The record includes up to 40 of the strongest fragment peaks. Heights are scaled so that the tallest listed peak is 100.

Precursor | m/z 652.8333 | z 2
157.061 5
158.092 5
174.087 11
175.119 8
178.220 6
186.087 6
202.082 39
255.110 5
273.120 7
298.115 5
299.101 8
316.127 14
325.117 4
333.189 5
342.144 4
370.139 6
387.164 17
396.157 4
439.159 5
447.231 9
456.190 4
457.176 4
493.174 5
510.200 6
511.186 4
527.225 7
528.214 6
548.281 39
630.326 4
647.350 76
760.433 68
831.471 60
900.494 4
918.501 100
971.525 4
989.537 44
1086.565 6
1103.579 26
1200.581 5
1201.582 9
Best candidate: NSNASAIVTNSAR (0.99)
Chemical formula: C51H89N19O21
Calculated monoisotopic mass: 1303.6480 Da
Mass error: +3.1 ppm
Share of listed intensity explained: 89%
Measured neutral mass: 1303.652 Da
Residues the ladder does not order: N1-S2, S11-A12
Assigned peaks: 158.092 is y1-17 | 174.087 is a2 | 175.119 is y1 | 186.087 is internal NA | 202.082 is b2 | 255.110 is internal SNA-18 | 273.120 is internal SNA | 298.115 is b3-18 | 299.101 is b3-17 | 316.127 is b3 | 333.189 is y3 | 370.139 is b4-17 | 387.164 is b4 | 447.231 is y4 | 527.225 is b6-18 | 548.281 is y5 | 630.326 is y6-17 | 647.350 is y6 | 760.433 is y7 | 831.471 is y8 | 900.494 is y9-18 | 918.501 is y9 | 971.525 is y10-18 | 989.537 is y10 | 1086.565 is y11-17 | 1103.579 is y11

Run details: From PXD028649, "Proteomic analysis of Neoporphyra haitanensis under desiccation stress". This one is from Pyropia haitanensis. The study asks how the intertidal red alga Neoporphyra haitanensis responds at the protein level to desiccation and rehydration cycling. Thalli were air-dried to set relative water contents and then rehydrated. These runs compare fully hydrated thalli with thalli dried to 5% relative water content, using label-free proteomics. Enzymatic digestion was performed using trypsin. Note that the data were acquired on Orbitrap Fusion Lumos with HCD fragmentation.